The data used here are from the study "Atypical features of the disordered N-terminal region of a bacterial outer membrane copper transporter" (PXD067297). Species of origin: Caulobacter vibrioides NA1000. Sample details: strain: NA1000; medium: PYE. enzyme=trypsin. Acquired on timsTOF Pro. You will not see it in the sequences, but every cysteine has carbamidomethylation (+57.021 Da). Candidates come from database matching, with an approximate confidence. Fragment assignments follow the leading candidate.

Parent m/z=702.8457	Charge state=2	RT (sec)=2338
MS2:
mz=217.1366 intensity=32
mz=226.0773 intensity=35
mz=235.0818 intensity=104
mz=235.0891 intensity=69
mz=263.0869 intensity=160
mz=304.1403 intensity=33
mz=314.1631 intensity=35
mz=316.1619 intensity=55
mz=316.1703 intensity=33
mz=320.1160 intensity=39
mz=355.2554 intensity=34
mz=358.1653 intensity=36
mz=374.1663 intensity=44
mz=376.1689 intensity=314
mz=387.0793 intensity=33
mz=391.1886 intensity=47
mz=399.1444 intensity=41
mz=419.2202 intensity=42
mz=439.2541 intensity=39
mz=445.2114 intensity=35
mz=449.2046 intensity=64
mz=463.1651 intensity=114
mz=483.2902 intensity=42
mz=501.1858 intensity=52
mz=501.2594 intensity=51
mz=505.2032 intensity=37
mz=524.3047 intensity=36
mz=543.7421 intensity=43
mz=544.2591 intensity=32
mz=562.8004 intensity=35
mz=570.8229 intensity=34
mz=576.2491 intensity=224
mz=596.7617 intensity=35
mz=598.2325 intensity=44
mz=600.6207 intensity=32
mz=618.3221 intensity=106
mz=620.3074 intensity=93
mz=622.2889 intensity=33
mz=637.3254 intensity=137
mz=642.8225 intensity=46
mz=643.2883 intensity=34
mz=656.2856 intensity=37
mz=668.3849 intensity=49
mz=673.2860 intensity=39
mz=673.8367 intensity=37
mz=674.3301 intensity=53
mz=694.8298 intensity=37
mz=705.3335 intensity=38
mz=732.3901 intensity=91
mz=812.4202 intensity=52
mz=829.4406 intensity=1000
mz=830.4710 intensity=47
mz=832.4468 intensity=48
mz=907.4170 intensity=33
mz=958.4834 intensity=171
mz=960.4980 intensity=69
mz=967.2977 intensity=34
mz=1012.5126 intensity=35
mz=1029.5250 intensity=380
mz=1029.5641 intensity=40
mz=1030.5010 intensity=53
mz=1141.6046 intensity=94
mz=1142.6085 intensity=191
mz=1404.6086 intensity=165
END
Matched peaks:
- 391.1886: y3
- 732.3901: y6
- 829.4406: y7
- 958.4834: y8
- 1029.5250: y9
- 1142.6085: y10
- 637.3254: y11^2
- 263.0869: b2
- 376.1689: b3
- 576.2491: b5
- 374.1663: y3-17
- 812.4202: y7-17
- 1012.5126: y9-17
- 562.8004: y10-18^2
- 358.1653: b3-18
- 656.2856: b6-17
- 235.0891: a2
- 316.1703: int(MIA)
- 439.2541: int(PLEV)
- 445.2114: int(MIAQ(deam))
Peptide matches:
* MMIAQ(deam)PLEVTDR [99%]
Modifications: deamidation on Q5
Theoretical neutral mass: 1403.6789 Da
Explained intensity: 58%
Bonds covered: 7 of 11
From protein: Small ribosomal subunit protein uS9 (rpsI, B8H554)
Position in protein: 73-84
Taxon: Caulobacter vibrioides
Stretches of unproven order: L7-V9, T10-R12